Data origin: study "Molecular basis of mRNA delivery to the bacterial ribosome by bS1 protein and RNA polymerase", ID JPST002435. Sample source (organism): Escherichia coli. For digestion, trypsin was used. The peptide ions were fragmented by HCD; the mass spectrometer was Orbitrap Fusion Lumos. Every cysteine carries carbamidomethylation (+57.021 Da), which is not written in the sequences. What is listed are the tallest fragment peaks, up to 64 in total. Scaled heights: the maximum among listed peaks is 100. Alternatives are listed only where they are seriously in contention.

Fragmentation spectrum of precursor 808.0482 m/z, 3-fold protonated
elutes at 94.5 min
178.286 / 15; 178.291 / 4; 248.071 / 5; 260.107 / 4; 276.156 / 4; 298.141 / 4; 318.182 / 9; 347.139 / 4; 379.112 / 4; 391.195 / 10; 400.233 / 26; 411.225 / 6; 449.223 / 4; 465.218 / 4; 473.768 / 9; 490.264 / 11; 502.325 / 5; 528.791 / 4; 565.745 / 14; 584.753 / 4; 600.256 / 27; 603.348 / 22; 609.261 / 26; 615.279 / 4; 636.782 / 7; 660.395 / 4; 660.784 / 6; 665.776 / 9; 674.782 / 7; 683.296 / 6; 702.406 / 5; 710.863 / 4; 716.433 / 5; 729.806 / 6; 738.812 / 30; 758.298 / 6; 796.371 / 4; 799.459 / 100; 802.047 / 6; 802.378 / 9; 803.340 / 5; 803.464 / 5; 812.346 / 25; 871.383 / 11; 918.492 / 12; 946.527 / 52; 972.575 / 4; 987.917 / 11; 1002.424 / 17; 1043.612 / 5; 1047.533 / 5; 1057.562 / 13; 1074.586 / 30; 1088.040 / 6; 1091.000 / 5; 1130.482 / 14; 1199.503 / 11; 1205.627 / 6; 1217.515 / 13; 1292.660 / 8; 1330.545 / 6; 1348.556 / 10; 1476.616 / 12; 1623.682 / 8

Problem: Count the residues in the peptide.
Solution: Residue count: 20.

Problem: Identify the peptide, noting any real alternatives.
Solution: CSMIEHIMQSMQFPAELIEK (0.98)

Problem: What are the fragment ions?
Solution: 276.156 [y2 +EK] | 502.325 [y4 +LI] | 702.406 [y6 +AE] | 799.459 [y7 +P] | 400.233 [y7(2+)] | 946.527 [y8 +F] | 473.768 [y8(2+)] | 1074.586 [y9 +Q] | 1205.627 [y10 +M] | 1292.660 [y11 +S] | 710.863 [y12(2+) +Q] | 1088.040 [y18(2+)] | 248.071 [b2 +CS] | 379.112 [b3 +M] | 758.298 [b6 +IEH] | 871.383 [b7 +I] | 1002.424 [b8 +M] | 1130.482 [b9 +Q] | 565.745 [b9(2+)] | 1217.515 [b10 +S] | 609.261 [b10(2+)] | 1348.556 [b11 +M] | 674.782 [b11(2+)] | 1476.616 [b12 +Q] | 738.812 [b12(2+)] | 1623.682 [b13 +F] | 812.346 [b13(2+)] | 1057.562 [y9-NH3] | 528.791 [y9-H2O(2+)] | 1199.503 [b10-H2O] | 600.256 [b10-H2O(2+)] | 1330.545 [b11-H2O] | 665.776 [b11-H2O(2+)] | 729.806 [b12-H2O(2+)] | 803.340 [b13-H2O(2+)] | 802.047 [parent-H2O(3+)] | 802.378 [parent-NH3(3+)] | 260.107 [MQ internal] | 298.141 [PAE internal] | 347.139 [MQS internal] | 411.225 [PAEL internal]

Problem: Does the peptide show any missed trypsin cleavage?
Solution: Missed sites: 0.

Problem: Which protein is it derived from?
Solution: Negative modulator of initiation of replication (seqA, P0AFY8), residues 157 to 176.

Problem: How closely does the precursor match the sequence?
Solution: Computed m/z 808.0473, giving +1.1 ppm error.

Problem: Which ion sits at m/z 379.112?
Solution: Ion: b3. m/z: 379.112. Corresponds to the first 3 residues (CSM), charge 1+.